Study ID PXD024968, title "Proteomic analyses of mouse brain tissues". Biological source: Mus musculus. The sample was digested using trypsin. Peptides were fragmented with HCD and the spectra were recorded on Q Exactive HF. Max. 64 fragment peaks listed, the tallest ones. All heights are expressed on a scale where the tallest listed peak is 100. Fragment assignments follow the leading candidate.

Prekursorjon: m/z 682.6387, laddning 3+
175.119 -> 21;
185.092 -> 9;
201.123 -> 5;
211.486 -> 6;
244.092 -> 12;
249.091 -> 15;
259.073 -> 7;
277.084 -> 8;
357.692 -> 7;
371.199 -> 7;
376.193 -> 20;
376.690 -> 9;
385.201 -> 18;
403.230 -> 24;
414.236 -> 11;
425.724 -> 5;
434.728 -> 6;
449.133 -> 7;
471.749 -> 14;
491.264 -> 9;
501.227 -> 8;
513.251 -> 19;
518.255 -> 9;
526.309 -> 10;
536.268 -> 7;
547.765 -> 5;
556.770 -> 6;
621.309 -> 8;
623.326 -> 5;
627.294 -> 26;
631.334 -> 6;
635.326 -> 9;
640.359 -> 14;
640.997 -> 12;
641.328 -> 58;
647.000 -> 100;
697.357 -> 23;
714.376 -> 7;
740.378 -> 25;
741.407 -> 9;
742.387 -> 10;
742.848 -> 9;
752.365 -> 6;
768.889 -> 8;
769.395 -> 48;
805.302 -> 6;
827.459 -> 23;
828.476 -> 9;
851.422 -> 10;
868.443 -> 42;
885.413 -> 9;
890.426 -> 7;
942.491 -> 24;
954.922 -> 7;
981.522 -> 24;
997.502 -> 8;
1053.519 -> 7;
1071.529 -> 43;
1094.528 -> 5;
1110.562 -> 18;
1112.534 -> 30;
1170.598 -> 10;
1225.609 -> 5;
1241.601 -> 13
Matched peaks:
175.119 y1
249.091 a2
259.073 b2-H2O
277.084 b2
376.193 y3
449.133 b4
491.264 y8²⁺
513.251 y4
621.309 y10²⁺
627.294 y5
740.378 y6
742.848 y12²⁺
805.302 b7
868.443 y7
885.413 y15²⁺
981.522 y8
1110.562 y9
1241.601 y10
Rank 1: M(ox)EGDLNEMEIQLNHSNR
Conf.: 99%
Other contenders: none
Modified residues: oxidation on M1
Molecular formula: C81H132N26O32S2
Calculated monoisotopic mass: 2044.8942 Da
Explained intensity: 29%
Bonds covered: 12 of 16
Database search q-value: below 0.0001
Observed mass: 2044.894 Da
Residues the ladder does not order: M1-E2, G3-D4, N6-E7, S15-N16